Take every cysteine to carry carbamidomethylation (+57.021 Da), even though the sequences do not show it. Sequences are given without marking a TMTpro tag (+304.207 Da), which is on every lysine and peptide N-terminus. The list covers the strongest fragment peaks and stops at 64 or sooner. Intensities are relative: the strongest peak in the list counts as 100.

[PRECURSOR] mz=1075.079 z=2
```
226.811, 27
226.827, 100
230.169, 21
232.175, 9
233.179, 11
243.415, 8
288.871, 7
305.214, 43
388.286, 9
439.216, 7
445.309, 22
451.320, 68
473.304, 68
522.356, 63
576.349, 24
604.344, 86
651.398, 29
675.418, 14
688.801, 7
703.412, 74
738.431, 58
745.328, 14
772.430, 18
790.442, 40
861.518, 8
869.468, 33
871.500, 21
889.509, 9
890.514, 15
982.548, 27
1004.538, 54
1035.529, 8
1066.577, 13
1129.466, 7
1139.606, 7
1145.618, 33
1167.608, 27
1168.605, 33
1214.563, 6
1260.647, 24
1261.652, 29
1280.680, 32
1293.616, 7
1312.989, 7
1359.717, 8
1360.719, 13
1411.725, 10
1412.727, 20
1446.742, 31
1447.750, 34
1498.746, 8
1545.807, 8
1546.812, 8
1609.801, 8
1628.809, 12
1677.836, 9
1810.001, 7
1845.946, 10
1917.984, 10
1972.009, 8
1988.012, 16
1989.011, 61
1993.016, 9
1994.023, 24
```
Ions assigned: 451.320 y1 +K; 522.356 y2 +A; 651.398 y3 +E; 738.431 y4 +S; 869.468 y5 +M; 982.548 y6 +L; 1145.618 y7 +Y; 1260.647 y8 +D; 1359.717 y9 +V; 1446.742 y10 +S; 1545.807 y11 +V; 473.304 b2 +PA; 604.344 b3 +M; 703.412 b4 +V; 790.442 b5 +S; 889.509 b6 +V; 1004.538 b7 +D; 1167.608 b8 +Y; 1280.680 b9 +L; 1411.725 b10 +M; 1498.746 b11 +S; 772.430 b5-H2O; 871.500 b6-H2O; 1609.801 b12-H2O; 445.309 a2; 576.349 a3; 675.418 a4; 861.518 a6; 1139.606 a8; 1066.577 prec-NH3(2+); 305.214 cleaved tag; 1168.605 b8 iso1; 1261.652 y8 iso1; 1360.719 y9 iso1; 1447.750 y10 iso1; 1546.812 y11 iso1
Candidates:
* PAMVSVDYLMSEAK (0.99)
PTMs: only the fixed ones | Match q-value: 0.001 | From protein: Porin (Bd0459, Q6MQK7)

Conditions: Digestion protease: trypsin. MS/MS acquired on Orbitrap Fusion Lumos.